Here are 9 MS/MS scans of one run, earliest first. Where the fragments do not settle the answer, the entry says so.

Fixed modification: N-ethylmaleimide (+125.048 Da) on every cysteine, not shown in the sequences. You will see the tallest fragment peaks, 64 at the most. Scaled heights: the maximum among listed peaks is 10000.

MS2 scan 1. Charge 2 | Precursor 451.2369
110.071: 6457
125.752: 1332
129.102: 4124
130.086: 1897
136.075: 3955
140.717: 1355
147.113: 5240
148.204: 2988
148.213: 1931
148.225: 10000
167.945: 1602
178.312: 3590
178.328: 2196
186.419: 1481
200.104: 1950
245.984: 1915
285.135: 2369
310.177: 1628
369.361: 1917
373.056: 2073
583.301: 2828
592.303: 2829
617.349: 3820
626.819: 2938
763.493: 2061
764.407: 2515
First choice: HFHGLYK
Reliability: fair, 70%
Lower-ranked matches: nothing close
What each peak is: 110.07 -> immonium H; 129.10 -> y1-H2O+; 130.09 -> y1-NH3+; 136.08 -> immonium Y; 147.11 -> y1+; 285.14 -> b2+; 310.18 -> y2+; 592.30 -> b5+; 617.35 -> y5+; 764.41 -> y6+

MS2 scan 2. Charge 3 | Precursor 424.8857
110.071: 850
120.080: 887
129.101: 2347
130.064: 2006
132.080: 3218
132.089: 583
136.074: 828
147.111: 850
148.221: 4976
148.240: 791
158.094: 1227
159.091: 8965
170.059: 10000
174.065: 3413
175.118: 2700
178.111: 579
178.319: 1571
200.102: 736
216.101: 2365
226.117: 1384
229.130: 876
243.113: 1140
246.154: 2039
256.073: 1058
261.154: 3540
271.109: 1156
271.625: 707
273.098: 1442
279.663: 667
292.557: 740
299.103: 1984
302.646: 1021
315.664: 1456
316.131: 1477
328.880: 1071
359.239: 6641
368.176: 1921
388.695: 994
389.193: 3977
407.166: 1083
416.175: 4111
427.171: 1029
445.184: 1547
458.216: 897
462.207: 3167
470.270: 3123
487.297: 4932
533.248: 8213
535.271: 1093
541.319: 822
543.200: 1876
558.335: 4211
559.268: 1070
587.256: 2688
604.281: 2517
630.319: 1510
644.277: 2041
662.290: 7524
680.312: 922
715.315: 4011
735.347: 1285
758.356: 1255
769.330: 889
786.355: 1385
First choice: WRDEQAQLAR
Reliability: firm, 99%
Lower-ranked matches: nothing close
Mods: none | Precursor error: -1.4 ppm
What each peak is: 158.09 -> y1-NH3+; 159.09 -> immonium W; 175.12 -> y1+; 229.13 -> y2-NH3+; 246.15 -> y2+; 359.24 -> y3+; 458.22 -> b3+; 470.27 -> y4-NH3+; 487.30 -> y4+; 535.27 -> y9-NH3++; 558.34 -> y5+; 587.26 -> b4+; 715.32 -> b5+; 758.36 -> a6+; 769.33 -> b6-NH3+; 786.36 -> b6+

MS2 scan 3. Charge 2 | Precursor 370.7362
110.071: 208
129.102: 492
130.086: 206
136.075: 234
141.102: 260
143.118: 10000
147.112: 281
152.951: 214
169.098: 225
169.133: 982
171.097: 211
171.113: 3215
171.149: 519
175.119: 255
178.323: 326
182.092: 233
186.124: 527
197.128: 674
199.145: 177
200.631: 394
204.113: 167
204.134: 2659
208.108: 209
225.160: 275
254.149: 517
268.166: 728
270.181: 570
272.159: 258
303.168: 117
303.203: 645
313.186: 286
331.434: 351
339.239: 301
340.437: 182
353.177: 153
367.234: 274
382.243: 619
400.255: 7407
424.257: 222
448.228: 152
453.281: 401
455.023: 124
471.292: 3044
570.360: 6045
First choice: AVVAPVGK
Reliability: good, 95%
Lower-ranked matches: nothing close
Mods: none | Precursor error: -1.9 ppm
What each peak is: 129.10 -> y1-H2O+; 130.09 -> y1-NH3+; 141.10 -> internal-AP-CO; 143.12 -> a2+; 147.11 -> y1+; 169.10 -> internal-AP; 169.13 -> internal-PV-CO; 171.11 -> b2+; 171.15 -> internal-VV-CO; 186.12 -> y2-H2O+; 197.13 -> internal-PV; 199.15 -> internal-VV; 200.63 -> y4++; 204.13 -> y2+; 254.15 -> internal-PVG; 268.17 -> internal-VAP; 270.18 -> b3+; 303.20 -> y3+; 367.23 -> internal-VVAP; 382.24 -> y4-H2O+; 400.26 -> y4+; 471.29 -> y5+; 570.36 -> y6+

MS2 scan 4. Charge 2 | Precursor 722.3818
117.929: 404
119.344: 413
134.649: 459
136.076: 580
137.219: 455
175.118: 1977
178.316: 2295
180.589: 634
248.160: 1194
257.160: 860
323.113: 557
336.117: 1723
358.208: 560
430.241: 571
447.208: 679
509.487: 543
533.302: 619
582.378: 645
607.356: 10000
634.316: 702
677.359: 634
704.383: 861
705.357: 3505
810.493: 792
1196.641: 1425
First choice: no reliable match

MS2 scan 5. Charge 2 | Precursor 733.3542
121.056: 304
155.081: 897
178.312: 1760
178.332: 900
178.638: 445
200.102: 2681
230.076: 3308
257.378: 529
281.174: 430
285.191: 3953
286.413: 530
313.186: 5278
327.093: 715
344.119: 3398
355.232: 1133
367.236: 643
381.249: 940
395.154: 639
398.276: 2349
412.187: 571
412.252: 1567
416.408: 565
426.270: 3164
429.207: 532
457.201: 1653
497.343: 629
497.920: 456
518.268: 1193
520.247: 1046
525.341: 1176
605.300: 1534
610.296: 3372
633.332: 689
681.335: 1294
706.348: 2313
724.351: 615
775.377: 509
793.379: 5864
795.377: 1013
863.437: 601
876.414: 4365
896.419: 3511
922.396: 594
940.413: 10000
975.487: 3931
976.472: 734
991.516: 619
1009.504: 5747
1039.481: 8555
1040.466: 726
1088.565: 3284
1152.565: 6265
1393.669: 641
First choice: unidentified

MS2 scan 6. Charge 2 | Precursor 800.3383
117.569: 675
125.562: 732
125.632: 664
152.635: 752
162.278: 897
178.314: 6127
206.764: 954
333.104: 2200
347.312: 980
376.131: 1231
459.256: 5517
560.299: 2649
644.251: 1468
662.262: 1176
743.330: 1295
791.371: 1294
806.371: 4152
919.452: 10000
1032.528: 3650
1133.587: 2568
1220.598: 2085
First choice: unidentified

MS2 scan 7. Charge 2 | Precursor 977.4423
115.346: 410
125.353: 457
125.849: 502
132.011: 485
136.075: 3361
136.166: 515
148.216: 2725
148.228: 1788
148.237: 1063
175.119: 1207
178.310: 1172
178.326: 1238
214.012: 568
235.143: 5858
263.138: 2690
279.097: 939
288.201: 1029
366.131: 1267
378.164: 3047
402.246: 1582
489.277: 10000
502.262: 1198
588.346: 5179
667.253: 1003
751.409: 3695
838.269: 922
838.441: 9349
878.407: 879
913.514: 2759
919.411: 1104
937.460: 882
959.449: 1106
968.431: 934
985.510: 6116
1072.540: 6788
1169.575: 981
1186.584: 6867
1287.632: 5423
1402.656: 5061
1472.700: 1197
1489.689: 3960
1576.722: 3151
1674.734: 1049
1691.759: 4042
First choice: none found

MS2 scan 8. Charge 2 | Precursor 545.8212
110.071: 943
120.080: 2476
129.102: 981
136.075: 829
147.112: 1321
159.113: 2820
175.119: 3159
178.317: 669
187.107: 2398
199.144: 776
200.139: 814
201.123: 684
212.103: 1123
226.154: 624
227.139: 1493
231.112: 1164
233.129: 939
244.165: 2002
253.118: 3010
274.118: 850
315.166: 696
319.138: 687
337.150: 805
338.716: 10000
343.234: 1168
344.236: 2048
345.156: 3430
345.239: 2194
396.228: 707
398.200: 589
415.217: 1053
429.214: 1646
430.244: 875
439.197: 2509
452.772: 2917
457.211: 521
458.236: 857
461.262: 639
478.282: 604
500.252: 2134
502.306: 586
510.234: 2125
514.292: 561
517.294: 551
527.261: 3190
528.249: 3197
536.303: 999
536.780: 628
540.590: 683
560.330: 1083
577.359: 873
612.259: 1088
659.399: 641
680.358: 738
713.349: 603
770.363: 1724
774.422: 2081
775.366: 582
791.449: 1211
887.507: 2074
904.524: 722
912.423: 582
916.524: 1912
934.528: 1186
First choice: SVIDVVFRR
Reliability: firm, 98%
Lower-ranked matches: nothing close
Mods: none | Precursor error: -1.5 ppm
What each peak is: 120.08 -> immonium F; 159.11 -> a2+; 175.12 -> y1+; 187.11 -> b2+; 199.14 -> internal-VV; 338.72 -> y5++; 396.23 -> y6++; 415.22 -> b4+; 452.77 -> y7++; 461.26 -> y3-NH3+; 478.28 -> y3+; 502.31 -> y8++; 514.29 -> b5+; 560.33 -> y4-NH3+; 577.36 -> y4+; 659.40 -> y5-NH3+; 774.42 -> y6-NH3+; 791.45 -> y6+; 887.51 -> y7-NH3+; 904.52 -> y7+; 916.52 -> b8+

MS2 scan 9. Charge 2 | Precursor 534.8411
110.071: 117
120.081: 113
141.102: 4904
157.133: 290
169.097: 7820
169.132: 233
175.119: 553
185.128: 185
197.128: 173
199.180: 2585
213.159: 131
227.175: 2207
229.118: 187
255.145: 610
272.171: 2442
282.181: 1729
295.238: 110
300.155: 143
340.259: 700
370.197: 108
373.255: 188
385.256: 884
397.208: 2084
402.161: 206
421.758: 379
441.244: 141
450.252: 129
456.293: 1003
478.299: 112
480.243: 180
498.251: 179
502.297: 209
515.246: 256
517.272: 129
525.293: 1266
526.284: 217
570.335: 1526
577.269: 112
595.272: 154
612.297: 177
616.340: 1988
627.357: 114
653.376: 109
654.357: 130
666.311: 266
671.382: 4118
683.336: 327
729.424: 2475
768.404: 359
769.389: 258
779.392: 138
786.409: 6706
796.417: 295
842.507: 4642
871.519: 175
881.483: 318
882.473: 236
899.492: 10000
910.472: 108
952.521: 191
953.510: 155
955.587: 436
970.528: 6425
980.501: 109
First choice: LLLLNEVVR
Reliability: firm, 98%
Lower-ranked matches: nothing close
Mods: none | Precursor error: -2.5 ppm
What each peak is: 175.12 -> y1+; 199.18 -> a2+; 227.18 -> b2+; 340.26 -> b3+; 373.26 -> y3+; 421.76 -> y7++; 478.30 -> y8++; 502.30 -> y4+; 616.34 -> y5+; 729.42 -> y6+; 842.51 -> y7+; 955.59 -> y8+

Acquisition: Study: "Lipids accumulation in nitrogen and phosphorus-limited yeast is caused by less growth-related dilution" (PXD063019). The study's record names Yarrowia lipolytica and Rhodotorula toruloides. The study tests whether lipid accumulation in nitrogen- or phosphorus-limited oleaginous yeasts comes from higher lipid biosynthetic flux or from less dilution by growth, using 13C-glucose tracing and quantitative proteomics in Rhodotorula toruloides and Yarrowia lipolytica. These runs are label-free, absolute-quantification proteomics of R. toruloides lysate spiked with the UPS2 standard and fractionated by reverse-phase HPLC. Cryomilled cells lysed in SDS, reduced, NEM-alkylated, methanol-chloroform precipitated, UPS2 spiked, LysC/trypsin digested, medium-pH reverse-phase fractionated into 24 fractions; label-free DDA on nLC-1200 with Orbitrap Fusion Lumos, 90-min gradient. Experimental condition: strain: IFO0880; material: cells; method: label-free data-dependent acquisition, Orbitrap Fusion Lumos. Digested with trypsin. The technique used to fragment the peptides was HCD.